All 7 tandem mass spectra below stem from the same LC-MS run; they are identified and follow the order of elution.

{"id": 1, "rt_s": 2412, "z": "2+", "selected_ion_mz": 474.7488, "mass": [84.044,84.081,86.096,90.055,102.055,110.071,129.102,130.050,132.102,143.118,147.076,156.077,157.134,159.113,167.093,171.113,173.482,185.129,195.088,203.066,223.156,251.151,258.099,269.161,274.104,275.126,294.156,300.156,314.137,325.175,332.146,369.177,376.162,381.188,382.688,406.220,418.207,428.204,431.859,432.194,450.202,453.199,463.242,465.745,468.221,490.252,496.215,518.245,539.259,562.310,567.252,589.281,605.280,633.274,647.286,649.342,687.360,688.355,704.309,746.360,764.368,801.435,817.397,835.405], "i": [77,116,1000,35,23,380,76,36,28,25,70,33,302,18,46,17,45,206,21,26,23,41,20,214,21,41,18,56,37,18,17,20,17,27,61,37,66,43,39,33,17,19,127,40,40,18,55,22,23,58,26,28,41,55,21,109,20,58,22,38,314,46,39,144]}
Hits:
- LADSVGHHL: high
Molecular formula: C41H65N13O13 | Calculated mass: 947.4825 Da | Cleavages seen: 8 of 8
Identified fragments: Imm-L/I (86.096); Imm-H (110.071); y1 (132.102); a2 (157.134); internal-GH-CO (167.093); b2 (185.129); internal-GH (195.088); internal-DS (203.066); y2-H2O (251.151); y2 (269.161); internal-ADS (274.104); internal-HH (275.126); internal-VGH (294.156); b3 (300.156); y6^2+ (325.175); internal-GHH (332.146); b4-H2O (369.177); internal-SVGH (381.188); y7^2+ (382.688); y3 (406.220); y8^2+ (418.207); y4 (463.242); precursor-H2O^2+ (465.745); y5 (562.310); y6 (649.342); y7-H2O (746.360); y7 (764.368); b8 (817.397); y8 (835.405)

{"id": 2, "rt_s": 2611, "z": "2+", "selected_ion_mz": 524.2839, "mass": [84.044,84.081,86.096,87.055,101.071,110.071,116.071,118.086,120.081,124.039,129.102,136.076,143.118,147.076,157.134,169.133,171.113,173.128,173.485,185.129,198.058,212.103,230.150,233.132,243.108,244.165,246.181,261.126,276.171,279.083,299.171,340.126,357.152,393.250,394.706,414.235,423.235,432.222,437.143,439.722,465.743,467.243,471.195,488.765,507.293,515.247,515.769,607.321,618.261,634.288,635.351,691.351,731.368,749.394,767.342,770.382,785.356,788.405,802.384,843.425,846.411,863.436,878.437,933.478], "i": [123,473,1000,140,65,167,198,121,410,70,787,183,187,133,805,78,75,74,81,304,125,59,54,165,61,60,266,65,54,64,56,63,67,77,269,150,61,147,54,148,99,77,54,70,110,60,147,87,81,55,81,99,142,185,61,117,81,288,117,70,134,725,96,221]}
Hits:
- ALNNQNFKV: high
Molecular formula: C46H74N14O14 | Calculated mass: 1046.5509 Da | Cleavages seen: 8 of 8
Identified fragments: Imm-Q-NH3 (84.044); Imm-K-NH3 (84.081); Imm-L/I (86.096); Imm-N (87.055); Imm-Q (101.071); y1 (118.086); Imm-F (120.081); a2 (157.134); b2 (185.129); internal-NQ (243.108); y2 (246.181); internal-FK (276.171); b3 (299.171); internal-NNQ (357.152); y3 (393.250); y7^2+ (432.222); b8^2+ (465.743); internal-NNQN (471.195); y8^2+ (488.765); y4 (507.293); precursor-NH3^2+ (515.769); y5 (635.351); y6 (749.394); b7-NH3 (785.356); b7 (802.384); y7-NH3 (846.411); y7 (863.436)

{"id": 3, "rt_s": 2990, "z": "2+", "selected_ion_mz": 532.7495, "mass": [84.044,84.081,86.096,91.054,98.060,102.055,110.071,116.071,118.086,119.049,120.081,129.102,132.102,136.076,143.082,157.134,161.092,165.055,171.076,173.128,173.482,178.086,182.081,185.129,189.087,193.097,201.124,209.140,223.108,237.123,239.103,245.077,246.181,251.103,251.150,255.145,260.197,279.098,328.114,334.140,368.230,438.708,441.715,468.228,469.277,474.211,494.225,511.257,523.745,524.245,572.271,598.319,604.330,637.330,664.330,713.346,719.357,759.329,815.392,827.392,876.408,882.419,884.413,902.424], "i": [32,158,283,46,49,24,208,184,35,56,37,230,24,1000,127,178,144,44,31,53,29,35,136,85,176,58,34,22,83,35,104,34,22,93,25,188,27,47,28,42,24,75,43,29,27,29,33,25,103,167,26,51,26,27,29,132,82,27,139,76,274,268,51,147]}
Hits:
- STYDETLHV: high
Molecular formula: C46H69N11O18 | Calculated mass: 1063.4822 Da | Cleavages seen: 7 of 8
Identified fragments: Imm-E-H2O (84.044); Imm-L/I (86.096); Imm-E (102.055); Imm-H (110.071); y1 (118.086); Imm-Y (136.076); a2 (161.092); b2-H2O (171.076); b2 (189.087); internal-DE (245.077); internal-LH (251.150); y2 (255.145); internal-YD (279.098); b3-H2O (334.140); y3 (368.230); y7^2+ (438.708); y4 (469.277); b8^2+ (474.211); precursor-H2O^2+ (523.745); y5 (598.319); y6 (713.346); y7 (876.408)
Likely co-fragmented peptide: YSDKYGLGY, 2+, precursor 533.25. Ions: y1 (182.081); y2 (239.103); b2 (251.103); b4 (494.225); y5 (572.271); y7 (815.392); b7 (827.392); b8 (884.413); y8 (902.424)

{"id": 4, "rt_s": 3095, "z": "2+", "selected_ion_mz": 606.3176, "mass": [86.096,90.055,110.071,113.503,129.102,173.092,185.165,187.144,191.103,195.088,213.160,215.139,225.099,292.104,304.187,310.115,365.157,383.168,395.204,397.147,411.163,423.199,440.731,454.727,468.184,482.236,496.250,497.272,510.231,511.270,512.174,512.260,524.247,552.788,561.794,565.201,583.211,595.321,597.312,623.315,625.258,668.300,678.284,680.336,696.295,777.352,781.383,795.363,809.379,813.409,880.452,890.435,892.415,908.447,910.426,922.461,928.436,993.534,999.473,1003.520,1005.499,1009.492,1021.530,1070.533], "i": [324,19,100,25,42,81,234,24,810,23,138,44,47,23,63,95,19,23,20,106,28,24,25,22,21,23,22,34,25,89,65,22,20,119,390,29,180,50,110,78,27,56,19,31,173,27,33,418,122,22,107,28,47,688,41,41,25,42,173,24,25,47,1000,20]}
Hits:
- VLADSHGDIITA: high
Molecular formula: C52H86N14O19 | Calculated mass: 1210.6194 Da | Cleavages seen: 9 of 11
Identified fragments: Imm-L/I (86.096); y1 (90.055); Imm-H (110.071); y2-H2O (173.092); a2 (185.165); internal-IT-CO (187.144); y2 (191.103); internal-HG (195.088); b2 (213.160); internal-IT (215.139); internal-SH (225.099); y3 (304.187); internal-HGD (310.115); internal-DSHG (397.147); internal-ADSH (411.163); internal-HGDI (423.199); b9^2+ (454.727); b10^2+ (511.270); b11-H2O^2+ (552.788); b11^2+ (561.794); a6 (595.321); precursor-H2O^2+ (597.312); b6 (623.315); b7 (680.336); b8-H2O (777.352); b8 (795.363); y8 (813.409); a9 (880.452); b9-H2O (890.435); b9 (908.447); y9-H2O (910.426); y9 (928.436); a10 (993.534); y10 (999.473); b10-H2O (1003.520); b10 (1021.530)

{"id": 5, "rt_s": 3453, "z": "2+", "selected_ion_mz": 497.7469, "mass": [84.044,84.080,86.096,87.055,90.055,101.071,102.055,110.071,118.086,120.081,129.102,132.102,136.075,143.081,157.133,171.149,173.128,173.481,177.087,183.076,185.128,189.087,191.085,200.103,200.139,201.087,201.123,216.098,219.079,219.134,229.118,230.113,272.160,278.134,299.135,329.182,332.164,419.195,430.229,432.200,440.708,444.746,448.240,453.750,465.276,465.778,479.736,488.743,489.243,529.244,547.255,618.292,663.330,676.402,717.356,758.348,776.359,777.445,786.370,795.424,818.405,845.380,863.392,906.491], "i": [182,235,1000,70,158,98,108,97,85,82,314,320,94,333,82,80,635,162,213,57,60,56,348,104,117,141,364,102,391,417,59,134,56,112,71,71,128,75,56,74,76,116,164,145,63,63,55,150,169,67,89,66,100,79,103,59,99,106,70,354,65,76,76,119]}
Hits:
- SMISQTQSL: high
Molecular formula: C40H71N11O16S | Calculated mass: 993.4801 Da | Cleavages seen: 6 of 8
Identified fragments: Imm-Q-NH3 (84.044); Imm-L/I (86.096); Imm-Q (101.071); y1 (132.102); a2 (191.085); y2-H2O (201.123); internal-SQ (216.098); b2 (219.079); y2 (219.134); internal-QT (230.113); y3-H2O (329.182); b3 (332.164); b4 (419.195); y4-H2O (430.229); y4 (448.240); precursor-H2O^2+ (488.743); precursor-H2O^2+ isotope (489.243); b5-H2O (529.244); b5 (547.255); y6 (663.330); b7-H2O (758.348); b7 (776.359); b8-H2O (845.380); b8 (863.392)
Likely co-fragmented peptide: SLAKIYTEA, 2+, precursor 498.27. Ions: y1 (90.055); b3 (272.160); b6 (676.402); b7 (777.445); y7 (795.424); b8 (906.491)

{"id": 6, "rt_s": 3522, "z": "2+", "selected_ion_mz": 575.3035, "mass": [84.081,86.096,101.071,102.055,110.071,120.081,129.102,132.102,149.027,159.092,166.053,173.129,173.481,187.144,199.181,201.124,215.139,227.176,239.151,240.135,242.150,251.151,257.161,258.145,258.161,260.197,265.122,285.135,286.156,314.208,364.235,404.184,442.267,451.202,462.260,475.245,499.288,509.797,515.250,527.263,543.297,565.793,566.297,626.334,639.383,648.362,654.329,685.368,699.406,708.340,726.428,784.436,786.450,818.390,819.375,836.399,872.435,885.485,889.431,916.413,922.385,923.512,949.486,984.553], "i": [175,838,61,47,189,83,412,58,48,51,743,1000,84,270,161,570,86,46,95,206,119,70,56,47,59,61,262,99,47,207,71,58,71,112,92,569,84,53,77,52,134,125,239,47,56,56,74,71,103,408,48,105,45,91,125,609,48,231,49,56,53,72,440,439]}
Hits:
- SLIQKEWVM[Oxidation]: high
Molecular formula: C52H84N12O15S | Calculated mass: 1148.5900 Da | Cleavages seen: 6 of 8
Identified fragments: Imm-K-NH3 (84.081); Imm-L/I (86.096); Imm-Q (101.071); Imm-E (102.055); Imm-W (159.092); y1 (166.053); a2 (173.129); b2 (201.124); internal-KE-H2O (240.135); internal-IQ (242.150); internal-QK (257.161); internal-KE (258.145); internal-WV-CO (258.161); y2 (265.122); internal-WV (286.156); b3 (314.208); b4 (442.267); y3 (451.202); y7^2+ (475.245); internal-IQKE (499.288); internal-KEWV (543.297); precursor-H2O^2+ (566.297); b6 (699.406); y5 (708.340); y6-H2O (818.390); y6-NH3 (819.375); y6 (836.399); b7 (885.485); y7 (949.486); b8 (984.553)
Likely co-fragmented peptide: ILHFHIEKL, 2+, precursor 575.34. Ions: y1 (132.102); b2 (227.176); y2 (260.197); b3 (364.235); y5 (639.383); b5 (648.362); y6 (786.450); y7 (923.512)

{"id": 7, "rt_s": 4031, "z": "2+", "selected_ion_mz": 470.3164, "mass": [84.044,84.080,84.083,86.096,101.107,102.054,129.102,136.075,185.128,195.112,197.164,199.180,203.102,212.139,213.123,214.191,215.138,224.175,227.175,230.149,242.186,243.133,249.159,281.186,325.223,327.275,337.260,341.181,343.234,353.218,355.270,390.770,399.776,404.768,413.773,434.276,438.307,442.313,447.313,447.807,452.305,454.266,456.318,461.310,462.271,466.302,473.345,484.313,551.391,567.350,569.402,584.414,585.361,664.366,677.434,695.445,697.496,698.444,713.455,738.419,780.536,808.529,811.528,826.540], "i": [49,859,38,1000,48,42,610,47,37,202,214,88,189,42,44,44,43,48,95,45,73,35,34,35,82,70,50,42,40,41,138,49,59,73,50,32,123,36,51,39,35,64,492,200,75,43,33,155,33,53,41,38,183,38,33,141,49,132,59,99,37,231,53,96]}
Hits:
- KIITIPAAL: high
Molecular formula: C45H82N10O11 | Calculated mass: 938.6165 Da | Cleavages seen: 6 of 8
Identified fragments: Imm-K-NH3 (84.080); Imm-L/I (86.096); a1 (101.107); y2-H2O (185.128); internal-II-CO (199.180); a2 (214.191); internal-IT (215.138); b2-H2O (224.175); internal-II (227.175); b2 (242.186); a3 (327.275); b3-H2O (337.260); y4-H2O (353.218); b3 (355.270); b8^2+ (404.768); b4-H2O (438.307); b4 (456.318); precursor-H2O^2+ (461.310); y5 (484.313); b5-H2O (551.391); y6-H2O (567.350); b5 (569.402); y6 (585.361); y7 (698.444); a8 (780.536); b8 (808.529); y8 (811.528)

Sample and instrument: The sample originates from Homo sapiens. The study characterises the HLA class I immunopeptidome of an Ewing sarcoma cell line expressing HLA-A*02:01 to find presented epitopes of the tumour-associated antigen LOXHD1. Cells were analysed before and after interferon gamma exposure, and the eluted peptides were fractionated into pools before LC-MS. Conditions of this sample: run type: fraction series; strain: SK-N-MC expressing HLA-A*02:01; material: cells; health: Ewing sarcoma; treatment: interferon gamma; dose: 100 IU/mL; time: 24 h; extract: HLA class I peptides (bb7.2 immunoprecipitation); fraction: 6. The experiment did not involve protease digestion of the sample. These are HCD spectra acquired on Orbitrap Fusion.